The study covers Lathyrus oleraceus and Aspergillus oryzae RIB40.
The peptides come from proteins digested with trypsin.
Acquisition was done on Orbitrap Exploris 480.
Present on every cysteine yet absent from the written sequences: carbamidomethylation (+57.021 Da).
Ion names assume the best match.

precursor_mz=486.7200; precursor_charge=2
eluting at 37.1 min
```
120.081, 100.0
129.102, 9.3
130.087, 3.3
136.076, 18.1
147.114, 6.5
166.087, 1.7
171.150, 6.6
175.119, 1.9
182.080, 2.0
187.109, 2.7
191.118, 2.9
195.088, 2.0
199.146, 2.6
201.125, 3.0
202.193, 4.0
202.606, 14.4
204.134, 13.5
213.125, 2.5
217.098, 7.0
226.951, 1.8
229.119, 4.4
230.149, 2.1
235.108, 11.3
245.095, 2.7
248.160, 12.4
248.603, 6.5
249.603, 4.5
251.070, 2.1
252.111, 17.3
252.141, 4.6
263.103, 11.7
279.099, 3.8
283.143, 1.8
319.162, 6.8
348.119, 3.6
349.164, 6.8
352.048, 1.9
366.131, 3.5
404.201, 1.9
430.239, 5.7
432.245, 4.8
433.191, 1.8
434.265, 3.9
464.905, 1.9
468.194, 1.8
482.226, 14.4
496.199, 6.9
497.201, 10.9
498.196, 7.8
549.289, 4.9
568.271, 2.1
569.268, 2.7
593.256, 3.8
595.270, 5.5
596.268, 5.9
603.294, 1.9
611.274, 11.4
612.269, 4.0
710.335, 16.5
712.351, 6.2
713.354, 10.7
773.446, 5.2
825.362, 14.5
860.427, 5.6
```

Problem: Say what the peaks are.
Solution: y1 = 147.114, y2 = 204.134, y3 = 319.162, y4 = 482.226, y5 = 611.274, y6 = 710.335, y7 = 825.362, b2 = 263.103, y1-H2O = 129.102, y1-NH3 = 130.087, y2-NH3 = 187.109, y5-H2O = 593.256, b2-H2O = 245.095, a2 = 235.108, int. VE-CO = 201.125, int. VE = 229.119, int. YD = 279.099, Imm-F = 120.081, Imm-Y = 136.076

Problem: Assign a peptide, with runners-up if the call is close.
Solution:
1. FDVEYDGK (99%)

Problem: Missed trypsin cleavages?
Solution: None present.

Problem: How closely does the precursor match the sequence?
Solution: Calculated m/z 486.7191 implies an error of +1.9 ppm.